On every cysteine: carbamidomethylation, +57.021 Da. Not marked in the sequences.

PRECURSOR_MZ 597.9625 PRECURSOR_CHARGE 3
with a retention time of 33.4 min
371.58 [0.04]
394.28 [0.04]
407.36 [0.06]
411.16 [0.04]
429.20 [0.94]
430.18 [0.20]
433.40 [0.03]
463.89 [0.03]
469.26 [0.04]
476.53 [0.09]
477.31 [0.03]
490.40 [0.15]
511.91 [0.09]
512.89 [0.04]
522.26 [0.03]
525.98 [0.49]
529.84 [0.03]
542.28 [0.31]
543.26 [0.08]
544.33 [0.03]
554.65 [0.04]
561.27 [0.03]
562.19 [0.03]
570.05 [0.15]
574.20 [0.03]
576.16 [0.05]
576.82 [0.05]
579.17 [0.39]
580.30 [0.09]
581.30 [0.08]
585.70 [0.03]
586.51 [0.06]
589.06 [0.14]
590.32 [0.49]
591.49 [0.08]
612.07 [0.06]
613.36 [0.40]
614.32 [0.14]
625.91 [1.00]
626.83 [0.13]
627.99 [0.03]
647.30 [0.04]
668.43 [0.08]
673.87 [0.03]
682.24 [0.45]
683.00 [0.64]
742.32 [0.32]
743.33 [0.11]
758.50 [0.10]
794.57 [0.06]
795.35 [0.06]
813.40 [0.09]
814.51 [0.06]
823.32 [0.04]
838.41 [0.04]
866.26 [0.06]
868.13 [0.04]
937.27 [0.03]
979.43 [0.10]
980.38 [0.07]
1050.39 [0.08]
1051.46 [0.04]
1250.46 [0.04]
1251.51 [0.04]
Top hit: YLCHYELAEALPQGK - near certain, 99%
PTMs: only the fixed ones | Molecular formula: C81H122N20O24S | Monoisotopic mass: 1790.8662 Da | Explained intensity: 67% | Bond coverage: 9 of 14 | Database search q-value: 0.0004 | Neutral mass: 1790.866 Da | Termini: one end was not made by the enzyme | Residues whose order the peaks leave open: Y1-L2, C3-H4, Y5-E6, P12-G14
Assigned peaks:
371.58 [0.04] (y7++)
394.28 [0.04] (unassigned)
407.36 [0.06] (y8++)
411.16 [0.04] (y4-H2O)
429.20 [0.94] (y4)
430.18 [0.20] (y4 iso1)
433.40 [0.03] (unassigned)
463.89 [0.03] (y9++)
469.26 [0.04] (unassigned)
476.53 [0.09] (unassigned)
477.31 [0.03] (unassigned)
490.40 [0.15] (b7++)
511.91 [0.09] (unassigned)
512.89 [0.04] (unassigned)
522.26 [0.03] (unassigned)
525.98 [0.49] (b8++)
529.84 [0.03] (unassigned)
542.28 [0.31] (y5)
543.26 [0.08] (y5 iso1)
544.33 [0.03] (unassigned)
554.65 [0.04] (unassigned)
561.27 [0.03] (unassigned)
562.19 [0.03] (unassigned)
570.05 [0.15] (unassigned)
574.20 [0.03] (b4)
576.16 [0.05] (unassigned)
576.82 [0.05] (unassigned)
579.17 [0.39] (unassigned)
580.30 [0.09] (unassigned)
581.30 [0.08] (unassigned)
585.70 [0.03] (unassigned)
586.51 [0.06] (unassigned)
589.06 [0.14] (unassigned)
590.32 [0.49] (b9++)
591.49 [0.08] (unassigned)
612.07 [0.06] (unassigned)
613.36 [0.40] (y6)
614.32 [0.14] (y6 iso1)
625.91 [1.00] (b10++)
626.83 [0.13] (unassigned)
627.99 [0.03] (unassigned)
647.30 [0.04] (unassigned)
668.43 [0.08] (unassigned)
673.87 [0.03] (unassigned)
682.24 [0.45] (b11++)
683.00 [0.64] (unassigned)
742.32 [0.32] (y7)
743.33 [0.11] (y7 iso1)
758.50 [0.10] (y13++)
794.57 [0.06] (unassigned)
795.35 [0.06] (unassigned)
813.40 [0.09] (y8)
814.51 [0.06] (y8 iso1)
823.32 [0.04] (b14++)
838.41 [0.04] (unassigned)
866.26 [0.06] (b6)
868.13 [0.04] (unassigned)
937.27 [0.03] (unassigned)
979.43 [0.10] (b7)
980.38 [0.07] (b7 iso1)
1050.39 [0.08] (b8)
1051.46 [0.04] (b8 iso1)
1250.46 [0.04] (b10)
1251.51 [0.04] (b10 iso1)

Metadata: Sample details: run type: standard; material: synthetic tryptic peptide pool. Note that the data were acquired on Orbitrap Fusion ETD with CID fragmentation. Fragment tolerance: 0.5 m/z. Material: synthetic peptides.